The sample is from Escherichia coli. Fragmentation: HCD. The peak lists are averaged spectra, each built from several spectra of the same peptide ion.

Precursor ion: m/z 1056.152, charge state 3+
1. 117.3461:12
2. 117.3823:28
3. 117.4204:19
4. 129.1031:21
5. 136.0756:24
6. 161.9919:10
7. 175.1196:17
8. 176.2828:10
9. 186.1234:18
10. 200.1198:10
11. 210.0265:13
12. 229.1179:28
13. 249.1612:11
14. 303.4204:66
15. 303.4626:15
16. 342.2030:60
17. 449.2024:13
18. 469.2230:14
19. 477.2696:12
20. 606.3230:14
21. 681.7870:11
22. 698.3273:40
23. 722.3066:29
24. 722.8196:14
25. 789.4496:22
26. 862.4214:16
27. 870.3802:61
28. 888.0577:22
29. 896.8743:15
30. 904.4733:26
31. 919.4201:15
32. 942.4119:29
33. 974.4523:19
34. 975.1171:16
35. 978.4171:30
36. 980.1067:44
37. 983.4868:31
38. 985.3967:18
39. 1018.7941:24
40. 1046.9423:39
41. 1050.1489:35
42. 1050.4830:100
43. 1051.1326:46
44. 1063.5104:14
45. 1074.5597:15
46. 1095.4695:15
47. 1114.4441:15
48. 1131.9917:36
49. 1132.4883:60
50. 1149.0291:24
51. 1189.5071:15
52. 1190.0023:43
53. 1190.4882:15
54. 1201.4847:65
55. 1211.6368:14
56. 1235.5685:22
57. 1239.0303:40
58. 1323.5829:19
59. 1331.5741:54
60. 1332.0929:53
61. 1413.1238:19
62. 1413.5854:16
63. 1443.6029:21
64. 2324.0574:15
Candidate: LDLYGKVDGLHYFSDNKSEDGDQTYMR (confidence 99%)
PTMs: none
Elemental formula: C138H204N36O48S
Explained intensity: 73%
Backbone bonds with an ion: 18 of 26
Fragment assignments:
mz,ion
1050.48,parent-NH3+++
1201.48,y10
870.38,y7
342.20,b3
1132.49,y19++ isotope
1331.57,y23++
1332.09,y23++ isotope
980.11,y25+++
1190.00,y20++ isotope
1239.03,y21++
698.33,y5
1046.94,y17++
1131.99,y19++
1050.15,parent-H2O+++
983.49,b17++
978.42,y16++
722.31,y12++
942.41,y24+++
229.12,b2
904.47,b8
1149.03,b20++
136.08,immonium Y
789.45,b7
1443.60,y12
1413.12,y24++
985.40,y8
186.12,int. GK
175.12,y1
862.42,b15++
1190.49,y20++ 2nd isotope
1074.56,b10
1189.51,y20++
896.87,y15++
1114.44,y9
919.42,b16++
606.32,b11++
722.82,y12++ isotope
1211.64,b11
469.22,y3
449.20,int. DLYG